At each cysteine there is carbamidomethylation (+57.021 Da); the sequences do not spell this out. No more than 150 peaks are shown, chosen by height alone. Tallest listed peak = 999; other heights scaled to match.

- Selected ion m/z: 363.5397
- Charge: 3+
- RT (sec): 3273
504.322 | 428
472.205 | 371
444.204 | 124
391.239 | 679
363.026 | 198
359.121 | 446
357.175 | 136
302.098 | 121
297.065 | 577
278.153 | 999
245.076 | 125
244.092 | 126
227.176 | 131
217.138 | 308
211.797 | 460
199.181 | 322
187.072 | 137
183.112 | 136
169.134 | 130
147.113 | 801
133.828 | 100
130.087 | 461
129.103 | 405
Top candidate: IGGEDLLIMK (high, 99%)
Theoretical neutral mass: 1087.5947 Da; Precursor error: +2.3 ppm; Share of listed intensity explained: 74%; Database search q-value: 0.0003; Protein's organism: Brucella abortus; Precursor neutral mass: 1087.597 Da
Explained peaks: 147.113 (y1), 278.153 (y2), 391.239 (y3), 504.322 (y4), 357.175 (b4), 472.205 (b5), 129.103 (y1-H2O), 130.087 (y1-NH3), 187.072 (internal-GE), 199.181 (internal-LL-CO), 227.176 (internal-LL), 244.092 (internal-GGE), 245.076 (internal-ED), 302.098 (internal-GED), 359.121 (internal-GGED)

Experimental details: Organism of origin: Brucella abortus. Sample details: strain: 104-M; material: cells. Protease used: trypsin. For these measurements the instrument was Q Exactive.